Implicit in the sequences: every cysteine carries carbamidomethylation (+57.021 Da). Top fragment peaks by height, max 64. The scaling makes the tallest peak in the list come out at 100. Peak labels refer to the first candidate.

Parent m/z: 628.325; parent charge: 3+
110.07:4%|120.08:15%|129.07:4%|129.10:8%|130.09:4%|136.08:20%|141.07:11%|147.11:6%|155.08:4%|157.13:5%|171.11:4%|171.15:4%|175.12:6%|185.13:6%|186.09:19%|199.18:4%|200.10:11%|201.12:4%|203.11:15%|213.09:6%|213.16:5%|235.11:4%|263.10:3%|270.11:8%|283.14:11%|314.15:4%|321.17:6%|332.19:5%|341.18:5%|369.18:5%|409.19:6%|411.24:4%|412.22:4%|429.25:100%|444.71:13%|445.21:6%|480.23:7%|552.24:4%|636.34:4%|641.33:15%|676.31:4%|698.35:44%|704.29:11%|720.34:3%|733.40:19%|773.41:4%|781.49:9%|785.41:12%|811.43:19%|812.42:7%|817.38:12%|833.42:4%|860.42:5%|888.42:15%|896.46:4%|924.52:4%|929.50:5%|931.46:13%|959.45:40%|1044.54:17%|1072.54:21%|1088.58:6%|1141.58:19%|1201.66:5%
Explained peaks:
- 129.07: int. GA
- 129.10: y1-H2O
- 130.09: y1-NH3
- 147.11: y1
- 155.08: int. GP
- 157.13: int. LA-CO
- 171.11: int. LG
- 185.13: int. LA
- 186.09: b3
- 200.10: int. AQ
- 213.09: int. PD
- 213.16: int. VL
- 270.11: int. GPD
- 283.14: int. PGQ
- 314.15: b4
- 321.17: y6++
- 332.19: y3
- 411.24: y4-H2O
- 412.22: y4-NH3
- 429.25: y4
- 641.33: y6
- 698.35: y7
- 704.29: b8
- 785.41: y16++
- 811.43: y8
- 817.38: b9
- 860.42: a10
- 888.42: b10
- 924.52: y9
- 931.46: a11
- 959.45: b11
- 1044.54: a12
- 1072.54: b12
Proposed sequence: GGAQPDGVLAALLGPDPGQK, carrying a sodium ion in place of a proton (+21.982 Da) at an undetermined site 0.90
Taxon: Homo sapiens

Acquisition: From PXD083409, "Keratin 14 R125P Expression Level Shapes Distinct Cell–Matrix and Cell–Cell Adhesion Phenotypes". The sample derives from Homo sapiens. Recorded for this sample: material: integrin adhesion complexes from keratinocytes; time: 72 h culture; extract: DTBP-crosslinked integrin adhesion complex isolation, in-gel trypsin digestion. Cleavage enzyme: trypsin. For these measurements the instrument was Q Exactive HF.